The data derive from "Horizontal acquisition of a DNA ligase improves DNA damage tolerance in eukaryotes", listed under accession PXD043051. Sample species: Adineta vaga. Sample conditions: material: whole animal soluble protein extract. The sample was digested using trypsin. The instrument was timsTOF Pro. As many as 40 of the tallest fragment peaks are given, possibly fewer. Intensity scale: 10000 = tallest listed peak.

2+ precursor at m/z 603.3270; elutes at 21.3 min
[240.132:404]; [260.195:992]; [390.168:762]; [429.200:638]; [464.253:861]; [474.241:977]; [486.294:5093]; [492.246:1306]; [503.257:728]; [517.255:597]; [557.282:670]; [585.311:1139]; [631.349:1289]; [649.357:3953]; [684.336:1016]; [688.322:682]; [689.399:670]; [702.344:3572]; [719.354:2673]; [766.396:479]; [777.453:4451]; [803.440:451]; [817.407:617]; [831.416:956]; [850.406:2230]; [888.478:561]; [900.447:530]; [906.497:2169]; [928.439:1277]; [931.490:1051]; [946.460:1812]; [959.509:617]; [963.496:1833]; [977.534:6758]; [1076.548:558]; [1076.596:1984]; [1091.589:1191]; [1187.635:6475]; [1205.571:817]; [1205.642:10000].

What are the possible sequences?
EVAEKYPEIK
Confidence in the match: 99%

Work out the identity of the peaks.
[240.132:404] ?; [260.195:992] y2; [390.168:762] YPE internal; [429.200:638] b4; [464.253:861] ?; [474.241:977] ?; [486.294:5093] y4; [492.246:1306] AEKY internal; [503.257:728] ?; [517.255:597] ?; [557.282:670] ?; [585.311:1139] ?; [631.349:1289] y5-H2O; [649.357:3953] y5; [684.336:1016] ?; [688.322:682] ?; [689.399:670] ?; [702.344:3572] b6-H2O; [719.354:2673] ?; [766.396:479] ?; [777.453:4451] y6; [803.440:451] ?; [817.407:617] b7; [831.416:956] ?; [850.406:2230] ?; [888.478:561] y7-H2O; [900.447:530] ?; [906.497:2169] y7; [928.439:1277] b8-H2O; [931.490:1051] ?; [946.460:1812] b8; [959.509:617] ?; [963.496:1833] ?; [977.534:6758] y8; [1076.548:558] ?; [1076.596:1984] y9; [1091.589:1191] ?; [1187.635:6475] ?; [1205.571:817] ?; [1205.642:10000] prec.

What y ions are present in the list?
y2, y4, y5, y6, y7, y8 and y9.

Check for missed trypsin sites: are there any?
No cut occurred after K5, so the count is 1.

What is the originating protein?
Isocitrate dehydrogenase [NAD] subunit, mitochondrial (XAT740_LOCUS735, A0A813PPH8, Adineta ricciae), residues 232 to 241; number of other genes with the same peptide: 4.